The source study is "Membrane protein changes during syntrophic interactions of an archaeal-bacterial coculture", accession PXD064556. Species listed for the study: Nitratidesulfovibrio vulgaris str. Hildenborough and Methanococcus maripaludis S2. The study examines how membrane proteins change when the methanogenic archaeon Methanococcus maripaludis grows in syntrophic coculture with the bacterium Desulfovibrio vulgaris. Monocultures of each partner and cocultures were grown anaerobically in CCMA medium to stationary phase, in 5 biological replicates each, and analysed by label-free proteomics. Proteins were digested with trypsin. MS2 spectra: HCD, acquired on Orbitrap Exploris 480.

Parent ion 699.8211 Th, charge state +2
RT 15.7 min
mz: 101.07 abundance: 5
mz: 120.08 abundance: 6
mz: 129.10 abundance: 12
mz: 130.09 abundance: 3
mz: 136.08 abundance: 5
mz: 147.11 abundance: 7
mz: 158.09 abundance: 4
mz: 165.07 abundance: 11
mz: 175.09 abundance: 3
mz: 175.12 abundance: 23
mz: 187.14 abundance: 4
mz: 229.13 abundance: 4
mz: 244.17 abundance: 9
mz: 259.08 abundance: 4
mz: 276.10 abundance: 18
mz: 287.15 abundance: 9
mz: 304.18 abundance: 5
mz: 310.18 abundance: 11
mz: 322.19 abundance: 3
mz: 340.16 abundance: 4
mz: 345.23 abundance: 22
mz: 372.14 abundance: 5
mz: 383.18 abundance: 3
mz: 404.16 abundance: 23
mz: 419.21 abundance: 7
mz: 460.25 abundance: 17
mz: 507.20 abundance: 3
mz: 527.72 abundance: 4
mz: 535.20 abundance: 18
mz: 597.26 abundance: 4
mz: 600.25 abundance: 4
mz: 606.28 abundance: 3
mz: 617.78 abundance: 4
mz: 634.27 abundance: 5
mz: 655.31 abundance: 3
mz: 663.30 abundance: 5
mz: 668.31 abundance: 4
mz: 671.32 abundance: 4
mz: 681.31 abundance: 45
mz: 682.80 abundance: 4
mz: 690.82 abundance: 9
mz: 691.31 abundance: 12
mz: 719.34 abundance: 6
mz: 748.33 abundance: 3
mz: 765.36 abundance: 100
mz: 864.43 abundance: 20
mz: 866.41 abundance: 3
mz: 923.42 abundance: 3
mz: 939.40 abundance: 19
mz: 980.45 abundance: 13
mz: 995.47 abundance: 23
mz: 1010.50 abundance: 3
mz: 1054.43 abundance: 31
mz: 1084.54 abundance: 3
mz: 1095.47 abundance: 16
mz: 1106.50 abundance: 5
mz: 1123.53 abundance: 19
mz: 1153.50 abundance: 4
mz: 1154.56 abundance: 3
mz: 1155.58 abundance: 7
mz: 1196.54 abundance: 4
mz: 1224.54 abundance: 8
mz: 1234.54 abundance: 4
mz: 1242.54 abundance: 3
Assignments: 175.12 is y1; 345.23 is y3; 460.25 is y4; 719.34 is y7; 866.41 is y8; 923.42 is y9; 980.45 is y10; 1095.47 is y11; 304.18 is b2; 419.21 is b3; 939.40 is b9; 1054.43 is b10; 527.72 is b10^2; 1153.50 is b11; 1224.54 is b12; 158.09 is y1-17; 229.13 is y2-17; 1234.54 is y12-17; 617.78 is y12-17^2; 287.15 is b2-17; 663.30 is b6-17; 1196.54 is a12; 690.82 is parent-18^2; 691.31 is parent-17^2; 120.08 is imm. F
Leading candidate: FRDGGFSGDDVAR
Match confidence: 90%
Competing matches: -
PTMs: none
Mass error: -3.4 ppm
Intensity explained: 37%
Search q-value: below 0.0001
Organism: Nitratidesulfovibrio vulgaris
Residues whose order the peaks leave open: F1-R2, S7-D9